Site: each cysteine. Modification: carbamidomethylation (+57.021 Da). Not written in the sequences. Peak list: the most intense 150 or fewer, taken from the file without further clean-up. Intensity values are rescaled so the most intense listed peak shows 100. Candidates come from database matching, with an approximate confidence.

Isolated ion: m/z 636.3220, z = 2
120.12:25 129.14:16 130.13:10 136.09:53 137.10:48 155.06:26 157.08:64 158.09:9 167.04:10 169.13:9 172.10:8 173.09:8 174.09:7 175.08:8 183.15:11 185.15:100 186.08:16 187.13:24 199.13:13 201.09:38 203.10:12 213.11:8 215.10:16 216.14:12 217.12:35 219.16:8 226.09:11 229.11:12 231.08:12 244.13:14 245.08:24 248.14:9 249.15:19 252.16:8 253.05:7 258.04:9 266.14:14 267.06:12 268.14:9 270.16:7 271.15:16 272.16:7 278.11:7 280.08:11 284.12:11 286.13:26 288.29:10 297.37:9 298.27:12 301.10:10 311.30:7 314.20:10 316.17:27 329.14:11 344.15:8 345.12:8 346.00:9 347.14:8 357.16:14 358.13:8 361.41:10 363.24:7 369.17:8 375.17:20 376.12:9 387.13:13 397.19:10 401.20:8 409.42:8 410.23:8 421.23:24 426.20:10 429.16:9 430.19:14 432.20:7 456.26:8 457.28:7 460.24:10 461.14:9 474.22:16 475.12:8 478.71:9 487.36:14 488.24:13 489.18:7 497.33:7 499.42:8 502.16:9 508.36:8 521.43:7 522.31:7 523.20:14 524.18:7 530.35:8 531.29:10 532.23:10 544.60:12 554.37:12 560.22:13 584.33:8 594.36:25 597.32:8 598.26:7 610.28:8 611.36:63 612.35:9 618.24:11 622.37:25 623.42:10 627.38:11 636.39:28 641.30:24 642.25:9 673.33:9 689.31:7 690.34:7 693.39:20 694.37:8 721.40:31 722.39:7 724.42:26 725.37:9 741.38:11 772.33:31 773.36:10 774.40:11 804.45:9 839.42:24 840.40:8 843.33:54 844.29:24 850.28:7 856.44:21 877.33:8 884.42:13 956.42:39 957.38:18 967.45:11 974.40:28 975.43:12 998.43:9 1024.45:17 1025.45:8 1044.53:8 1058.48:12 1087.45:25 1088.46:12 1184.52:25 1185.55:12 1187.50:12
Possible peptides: {"ALMLAMGYHEK(+8.01)": "high, 99%"}
Modifications: a heavy SILAC label on K11
Formula: C50[13C]6H90N12[15N]2O15S2
Mass error: +0.1 ppm
Protein: NEDD8 ultimate buster 1 (NUB1, Q9Y5A7)
Neutral mass: 1270.629 Da
Stretches of unproven order: A1-L2
Explained peaks: 185.15 is b2 | 157.08 is a2 | 843.33 is y7 | 136.09 is Imm-Y | 956.42 is y8 | 772.33 is y6 | 316.17 is b3 | 155.06 is y1 | 1087.45 is y9 | 641.30 is y5 | 844.29 is y7 isotope | 421.23 is y3 | 957.38 is y8 isotope | 266.14 is y2-H2O | 1088.46 is y9 isotope | 284.12 is y2 | 627.38 is p-H2O^2+ | 773.36 is y6 isotope | 167.04 is b2-H2O | 429.16 is b4 | 642.25 is y5 isotope | 401.20 is a4 | 584.33 is y4

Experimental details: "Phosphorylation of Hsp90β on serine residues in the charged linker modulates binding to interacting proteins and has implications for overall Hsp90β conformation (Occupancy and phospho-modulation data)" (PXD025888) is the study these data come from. Sample organism: Homo sapiens. Acquisition was done on Orbitrap Fusion. MS2 resolution: low (0.5 m/z tolerance).